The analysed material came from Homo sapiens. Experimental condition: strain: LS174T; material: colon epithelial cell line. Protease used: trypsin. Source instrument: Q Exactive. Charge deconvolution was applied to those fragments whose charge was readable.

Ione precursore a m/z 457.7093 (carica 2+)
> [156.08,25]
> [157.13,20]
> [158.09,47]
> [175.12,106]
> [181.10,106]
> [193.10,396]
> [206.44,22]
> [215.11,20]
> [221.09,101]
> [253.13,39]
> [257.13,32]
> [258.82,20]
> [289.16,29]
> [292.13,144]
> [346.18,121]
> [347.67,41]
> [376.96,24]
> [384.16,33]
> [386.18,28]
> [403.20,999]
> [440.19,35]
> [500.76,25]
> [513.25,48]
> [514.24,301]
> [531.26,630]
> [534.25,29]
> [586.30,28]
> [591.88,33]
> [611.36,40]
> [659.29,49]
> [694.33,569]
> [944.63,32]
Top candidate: GYYQGGGGR, 99%
Formula: C39H55N13O13; Calculated monoisotopic mass: 913.4042 Da; Explained intensity: 85%; Backbone bonds with an ion: 6 of 8; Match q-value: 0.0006; Protein match: Bcl-2-associated transcription factor 1 (BCLAF1, Q9NYF8); Location: 79-87; Precursor neutral mass: 913.404 Da
Labelled peaks:
y1-NH3: 158.09
y1: 175.12
a2: 193.10
y2-NH3: 215.11
b2: 221.09
y3: 289.16
int YQ: 292.13
y4: 346.18
y7^2: 347.67
b3: 384.16
y5-NH3: 386.18
y5: 403.20
y6-NH3: 514.24
y6: 531.26
y7: 694.33